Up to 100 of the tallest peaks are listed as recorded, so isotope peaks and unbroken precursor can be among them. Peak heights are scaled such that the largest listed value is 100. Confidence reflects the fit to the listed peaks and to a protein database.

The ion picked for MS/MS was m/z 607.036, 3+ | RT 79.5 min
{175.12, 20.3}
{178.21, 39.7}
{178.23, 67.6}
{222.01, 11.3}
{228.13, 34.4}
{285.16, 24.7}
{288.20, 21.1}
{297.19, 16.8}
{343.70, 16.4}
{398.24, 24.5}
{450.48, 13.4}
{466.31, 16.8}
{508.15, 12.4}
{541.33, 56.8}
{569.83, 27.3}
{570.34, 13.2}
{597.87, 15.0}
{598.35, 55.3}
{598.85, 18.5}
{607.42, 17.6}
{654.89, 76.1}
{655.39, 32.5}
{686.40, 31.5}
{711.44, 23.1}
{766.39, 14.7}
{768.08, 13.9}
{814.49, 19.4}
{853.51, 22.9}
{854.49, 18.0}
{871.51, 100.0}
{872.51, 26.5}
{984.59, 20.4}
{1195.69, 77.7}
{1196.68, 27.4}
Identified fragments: 175.12: y1, 288.20: y2, 814.49: y6, 871.51: y7, 984.59: y8, 541.33: y9++, 569.83: y10++, 1195.69: y11, 598.35: y11++, 654.89: y12++, 711.44: y13++, 853.51: y16++, 398.24: b4, 854.49: y7-NH3, 228.13: int IN, 285.16: int GIN, 570.34: y10++ isotope, 598.85: y11++ isotope, 655.39: y12++ isotope, 1196.68: y11 isotope
Call: LGINLLGGPLGGK[GG]QVIR
Certainty: 99%
Elemental formula: C81H143N25O22
Theoretical neutral mass: 1818.0840 Da
Intensity explained: 69%
Bond coverage: 11 of 16
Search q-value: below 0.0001
Protein match: Serine/threonine-protein kinase Nek9 (NEK9, Q8TD19)
Organism: Homo sapiens
Measured neutral mass: 1818.086 Da
Residues whose order the peaks leave open: G2-N4, G12-V15

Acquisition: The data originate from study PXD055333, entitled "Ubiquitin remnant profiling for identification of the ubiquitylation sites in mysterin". Sample source (organism): Homo sapiens. Protein cleavage by trypsin. Instrument: Orbitrap Fusion Lumos; fragmentation: HCD.